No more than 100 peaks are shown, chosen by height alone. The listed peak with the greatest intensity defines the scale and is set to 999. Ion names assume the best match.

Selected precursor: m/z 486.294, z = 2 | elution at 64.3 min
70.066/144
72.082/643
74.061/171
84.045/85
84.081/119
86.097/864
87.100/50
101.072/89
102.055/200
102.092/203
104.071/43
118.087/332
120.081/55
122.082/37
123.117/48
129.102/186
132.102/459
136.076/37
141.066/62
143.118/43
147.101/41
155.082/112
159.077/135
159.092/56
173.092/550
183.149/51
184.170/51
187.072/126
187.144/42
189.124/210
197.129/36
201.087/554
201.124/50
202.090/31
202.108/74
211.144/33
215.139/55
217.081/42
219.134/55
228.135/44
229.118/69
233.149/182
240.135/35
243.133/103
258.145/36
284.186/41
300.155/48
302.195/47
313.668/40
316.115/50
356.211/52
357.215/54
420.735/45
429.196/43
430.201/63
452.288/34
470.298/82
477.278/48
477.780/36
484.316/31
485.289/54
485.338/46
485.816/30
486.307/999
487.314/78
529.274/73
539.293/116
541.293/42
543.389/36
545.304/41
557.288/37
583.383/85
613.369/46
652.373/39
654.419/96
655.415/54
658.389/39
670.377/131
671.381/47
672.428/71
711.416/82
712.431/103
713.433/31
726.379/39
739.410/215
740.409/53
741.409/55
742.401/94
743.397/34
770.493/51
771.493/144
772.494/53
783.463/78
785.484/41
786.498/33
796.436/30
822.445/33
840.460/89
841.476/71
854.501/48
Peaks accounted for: 118.087 y1, 189.124 y2, 543.389 y5, 672.428 y6, 771.493 y7, 201.087 b2, 300.155 b3, 429.196 b4, 557.288 b5, 670.377 b6, 783.463 b7, 854.501 b8, 654.419 y6-H2O, 652.373 b6-H2O, 173.092 a2, 201.124 internal-EV-CO, 229.118 internal-EV, 240.135 internal-EK-H2O, 258.145 internal-EK, 357.215 internal-VEK, 470.298 internal-VEKI, 484.316 internal-EKII, 72.082 V immonium, 84.045 E-H2O immonium, 84.081 K-NH3 immonium, 86.097 L/I immonium, 102.055 E immonium, 87.100 L/I immonium 13C, 202.090 b2 13C, 671.381 b6 13C, 772.494 y7 13C
Assignment: AEVEKIIAV
Match confidence: 99%
Could also be: none
Modifications: none
Intensity explained: 45%
Bond coverage: 7 of 8
Protein match: Sodium/hydrogen exchanger 9B2 (SLC9B2, Q86UD5)
Protein's organism: Homo sapiens

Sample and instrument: This one is from Homo sapiens. Conditions of this sample: strain: HMy2.C1R transfected with HLA-B*40:02; material: B lymphoblastoid cells; extract: HLA class I-bound peptides (W6/32 immunoaffinity, acid elution). Enzyme: none (no digestion step). Acquired on Q Exactive with HCD.